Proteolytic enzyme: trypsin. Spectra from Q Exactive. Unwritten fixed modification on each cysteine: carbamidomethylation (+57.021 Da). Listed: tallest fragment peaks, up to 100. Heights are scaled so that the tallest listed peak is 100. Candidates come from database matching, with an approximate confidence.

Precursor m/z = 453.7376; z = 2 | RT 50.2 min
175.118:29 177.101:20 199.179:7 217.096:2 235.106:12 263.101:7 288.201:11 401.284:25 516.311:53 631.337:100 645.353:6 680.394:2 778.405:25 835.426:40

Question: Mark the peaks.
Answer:
175.118  y(1)
288.201  y(2)
401.284  y(3)
516.311  y(4)
631.337  y(5)
778.405  y(6)
835.426  y(7)
235.106  internal FD-CO
263.101  internal FD

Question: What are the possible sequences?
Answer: AGFDDLIR, 99%

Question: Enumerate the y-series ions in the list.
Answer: y1, y2, y3, y4, y5, y6 and y7.

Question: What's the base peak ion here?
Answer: Ion y(5) is the peak at m/z 631.337: the last 5 residues (DDLIR), charge 1+.

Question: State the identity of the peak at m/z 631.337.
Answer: Ion: y(5). m/z: 631.337. Corresponds to the last 5 residues (DDLIR), charge 1+.